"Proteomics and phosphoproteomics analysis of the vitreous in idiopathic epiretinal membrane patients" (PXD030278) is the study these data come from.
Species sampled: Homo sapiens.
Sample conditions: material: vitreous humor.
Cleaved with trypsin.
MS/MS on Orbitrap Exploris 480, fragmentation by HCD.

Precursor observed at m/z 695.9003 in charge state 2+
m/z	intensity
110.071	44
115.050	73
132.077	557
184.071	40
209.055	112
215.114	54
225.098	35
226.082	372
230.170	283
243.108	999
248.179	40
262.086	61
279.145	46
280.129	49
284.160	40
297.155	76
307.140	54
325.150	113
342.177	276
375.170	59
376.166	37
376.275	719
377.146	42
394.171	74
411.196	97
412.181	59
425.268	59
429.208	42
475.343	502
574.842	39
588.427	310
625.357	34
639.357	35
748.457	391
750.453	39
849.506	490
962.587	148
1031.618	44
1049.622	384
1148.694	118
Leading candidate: NQVSLTC[+57.0215]LVK[+229.1629]
Confidence: high, 99%
Alternatives: none
PTMs: carbamidomethylation on C7 and a TMT 6/10/11-plex tag on K10
Theoretical neutral mass: 1389.7853 Da
Share of listed intensity explained: 79%
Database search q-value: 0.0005
Observed mass: 1389.786 Da
Order not shown by the fragments: N1-Q2
What each peak is: y1 at 376.275 | y2 at 475.343 | y3 at 588.427 | y4 at 748.457 | y5 at 849.506 | y6 at 962.587 | y7 at 1049.622 | y8 at 1148.694 | b2 at 243.108 | b3 at 342.177 | b4 at 429.208 | y7-H2O at 1031.618 | b2-H2O at 225.098 | b2-NH3 at 226.082 | b3-NH3 at 325.150 | b4-H2O at 411.196 | b4-NH3 at 412.181 | a2 at 215.114 | internal TC[+57.0215] at 262.086 | internal LTC[+57.0215] at 375.170 | cleaved tag at 230.170